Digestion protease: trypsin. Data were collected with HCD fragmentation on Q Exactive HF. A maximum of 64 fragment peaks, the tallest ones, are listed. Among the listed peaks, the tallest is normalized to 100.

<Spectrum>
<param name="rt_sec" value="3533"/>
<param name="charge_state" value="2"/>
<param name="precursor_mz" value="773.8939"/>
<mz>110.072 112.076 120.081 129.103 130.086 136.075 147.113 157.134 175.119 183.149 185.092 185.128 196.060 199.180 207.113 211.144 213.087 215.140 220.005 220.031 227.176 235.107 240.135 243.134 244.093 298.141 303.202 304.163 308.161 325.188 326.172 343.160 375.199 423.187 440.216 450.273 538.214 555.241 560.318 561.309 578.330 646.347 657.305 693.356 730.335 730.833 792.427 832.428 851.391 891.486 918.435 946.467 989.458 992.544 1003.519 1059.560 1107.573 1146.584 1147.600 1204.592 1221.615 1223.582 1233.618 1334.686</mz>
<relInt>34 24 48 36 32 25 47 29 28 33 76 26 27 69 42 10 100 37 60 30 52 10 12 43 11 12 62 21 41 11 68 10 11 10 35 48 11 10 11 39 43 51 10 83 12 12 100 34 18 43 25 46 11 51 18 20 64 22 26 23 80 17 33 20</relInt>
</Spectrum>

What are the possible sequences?
  DPLNDTVVDQFK[Formyl]K, highly likely

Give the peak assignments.
792.427 is y6; 213.087 is b2; 693.356 is y5; 1221.615 is y10; 185.092 is a2; 326.172 is b3; 1107.573 is y9; 303.202 is y2; 992.544 is y8; 450.273 is y3; 120.081 is immonium F; 147.113 is y1; 891.486 is y7; 578.330 is y4; 308.161 is b3-H2O; 561.309 is y4-NH3; 129.103 is y1-H2O; 440.216 is b4; 183.149 is int(PL-CO); 130.086 is y1-NH3; 1204.592 is y10-NH3; 1334.686 is y11; 325.188 is int(PLN); 538.214 is b5-NH3; 560.318 is y4-H2O; 244.093 is int(DQ); 343.160 is int(LND); 555.241 is b5; 211.144 is int(PL); 423.187 is b4-NH3

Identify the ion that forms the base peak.
m/z 792.427 = y6; the last 6 residues (VDQFKK), charge 1+.

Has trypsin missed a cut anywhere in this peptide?
No missed cleavages.

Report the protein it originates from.
Myosin heavy chain, muscle (Mhc, P05661), residues 599 to 611 (other genes whose proteins hold it: 2).

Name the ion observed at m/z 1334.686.
m/z 1334.686 represents y11, namely the last 11 residues (LNDTVVDQFKK), charge 1+.